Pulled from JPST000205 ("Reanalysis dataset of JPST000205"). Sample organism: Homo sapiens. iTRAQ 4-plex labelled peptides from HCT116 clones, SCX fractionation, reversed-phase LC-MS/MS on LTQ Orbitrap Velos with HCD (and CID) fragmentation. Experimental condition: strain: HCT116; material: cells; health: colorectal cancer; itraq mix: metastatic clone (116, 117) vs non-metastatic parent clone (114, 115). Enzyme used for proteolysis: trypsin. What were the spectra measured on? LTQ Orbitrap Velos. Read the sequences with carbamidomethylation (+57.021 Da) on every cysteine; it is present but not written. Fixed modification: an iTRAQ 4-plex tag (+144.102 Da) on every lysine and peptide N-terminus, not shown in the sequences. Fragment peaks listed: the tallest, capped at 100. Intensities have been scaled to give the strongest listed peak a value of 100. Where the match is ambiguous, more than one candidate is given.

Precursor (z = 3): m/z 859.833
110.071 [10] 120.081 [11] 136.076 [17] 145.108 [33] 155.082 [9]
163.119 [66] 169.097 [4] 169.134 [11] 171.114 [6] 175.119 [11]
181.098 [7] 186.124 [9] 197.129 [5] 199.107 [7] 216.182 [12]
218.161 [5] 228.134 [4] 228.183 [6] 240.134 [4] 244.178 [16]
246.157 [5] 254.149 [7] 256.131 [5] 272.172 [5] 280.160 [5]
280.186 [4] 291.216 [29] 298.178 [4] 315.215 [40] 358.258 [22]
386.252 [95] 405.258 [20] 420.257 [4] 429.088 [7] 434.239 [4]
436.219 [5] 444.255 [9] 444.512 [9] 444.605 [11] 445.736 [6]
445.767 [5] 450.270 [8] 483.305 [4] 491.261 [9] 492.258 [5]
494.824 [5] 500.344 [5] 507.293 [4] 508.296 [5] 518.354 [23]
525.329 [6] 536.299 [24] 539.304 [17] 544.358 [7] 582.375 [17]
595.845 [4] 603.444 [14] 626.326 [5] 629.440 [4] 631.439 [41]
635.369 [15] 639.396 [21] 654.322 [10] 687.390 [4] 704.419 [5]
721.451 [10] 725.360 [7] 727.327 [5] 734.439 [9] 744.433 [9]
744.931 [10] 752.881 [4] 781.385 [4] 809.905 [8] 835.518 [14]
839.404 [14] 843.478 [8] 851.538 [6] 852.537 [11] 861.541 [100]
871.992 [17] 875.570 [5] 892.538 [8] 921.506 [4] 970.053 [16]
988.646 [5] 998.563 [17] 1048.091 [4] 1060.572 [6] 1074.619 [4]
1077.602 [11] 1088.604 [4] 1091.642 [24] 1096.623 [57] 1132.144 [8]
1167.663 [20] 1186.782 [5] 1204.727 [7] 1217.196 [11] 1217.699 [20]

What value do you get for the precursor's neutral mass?
2576.477 Da, the result of (m/z minus 1.00728) times 3.

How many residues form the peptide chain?
The peptide has 25 residues.

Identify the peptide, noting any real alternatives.
VAAPVGPVGPTPTVLPMGAPVPRPR
ID confidence: 0.99

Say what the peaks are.
m/z 175.119: y1 +R
m/z 272.172: y2 +P
m/z 525.329: y4 +PR
m/z 721.451: y6 +PV
m/z 1077.602: y10
m/z 539.304: y10++
m/z 595.845: y11++ +L
m/z 744.433: y14++ +PTV
m/z 843.478: y16++ +PT
m/z 871.992: y17++ +G
m/z 970.053: y19++ +PV
m/z 998.563: y20++ +G
m/z 1048.091: y21++ +V
m/z 1096.623: y22++ +P
m/z 1132.144: y23++ +A
m/z 1167.663: y24++ +A
m/z 244.178: b1 +V
m/z 315.215: b2 +A
m/z 386.252: b3 +A
m/z 483.305: b4 +P
m/z 582.375: b5 +V
m/z 639.396: b6 +G
m/z 835.518: b8 +PV
m/z 892.538: b9 +G
m/z 508.296: y4-NH3
m/z 704.419: y6-NH3
m/z 1060.572: y10-NH3
m/z 687.390: y13-NH3++
m/z 216.182: a1
m/z 358.258: a3
m/z 240.134: int(AAP)
m/z 254.149: int(PVG)
m/z 256.131: int(GPT)
m/z 298.178: int(PTV)
m/z 450.270: int(PVGPV)
m/z 507.293: int(PVGPVG)
m/z 145.108: tag ion
m/z 744.931: y14++ isotope

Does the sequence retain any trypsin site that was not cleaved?
No, none.

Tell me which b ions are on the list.
b1, b2, b3, b4, b5, b6, b8 and b9.